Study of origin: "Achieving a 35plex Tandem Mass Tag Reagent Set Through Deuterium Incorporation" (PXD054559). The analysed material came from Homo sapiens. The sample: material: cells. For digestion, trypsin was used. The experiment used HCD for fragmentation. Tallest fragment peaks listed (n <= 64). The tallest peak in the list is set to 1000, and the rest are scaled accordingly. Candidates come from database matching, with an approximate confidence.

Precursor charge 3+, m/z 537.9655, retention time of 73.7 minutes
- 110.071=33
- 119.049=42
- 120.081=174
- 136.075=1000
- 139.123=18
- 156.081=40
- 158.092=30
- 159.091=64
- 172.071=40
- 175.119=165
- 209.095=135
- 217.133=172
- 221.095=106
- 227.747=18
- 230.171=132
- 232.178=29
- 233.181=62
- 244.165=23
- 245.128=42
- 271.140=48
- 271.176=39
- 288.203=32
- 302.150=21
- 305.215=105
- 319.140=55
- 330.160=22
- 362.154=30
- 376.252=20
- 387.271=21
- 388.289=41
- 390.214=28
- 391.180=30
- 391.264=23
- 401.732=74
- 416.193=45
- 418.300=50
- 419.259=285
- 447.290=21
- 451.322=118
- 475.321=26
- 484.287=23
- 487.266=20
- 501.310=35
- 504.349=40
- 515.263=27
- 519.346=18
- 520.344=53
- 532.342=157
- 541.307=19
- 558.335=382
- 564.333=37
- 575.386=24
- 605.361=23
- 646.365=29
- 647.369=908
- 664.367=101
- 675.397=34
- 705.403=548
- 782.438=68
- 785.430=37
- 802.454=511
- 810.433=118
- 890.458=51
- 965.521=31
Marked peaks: F immonium at 120.081, Y immonium at 136.075, y1-NH3 at 158.092, int(GN) at 172.071, y1 at 175.119, int(PF-CO) at 217.133, int(PF) at 245.128, int(GNV) at 271.140, y2-NH3 at 271.176, y2 at 288.203, int(PFG) at 302.150, tag ion at 305.215, int(FGN) at 319.140, y3 at 387.271, a1 at 391.264, y7++ at 401.732, int(PFGN) at 416.193, b1 at 419.259, y4-NH3 at 484.287, y4 at 501.310, a2 at 504.349, int(PFGNV) at 515.263, b2 at 532.342, y5-NH3 at 541.307, y5 at 558.335, b3 at 647.369, y6 at 705.403, a4 at 782.438, y7-NH3 at 785.430, y7 at 802.454, b4 at 810.433, b5-NH3 at 890.458, y8 at 965.521
Proposed peptide: [TMTpro]-NLDYPFGNVLR
ID confidence: 99%
Modified residues: a TMTpro tag on the N-terminus; Monoisotopic mass: 1610.8741 Da; Bonds covered: 10 of 10; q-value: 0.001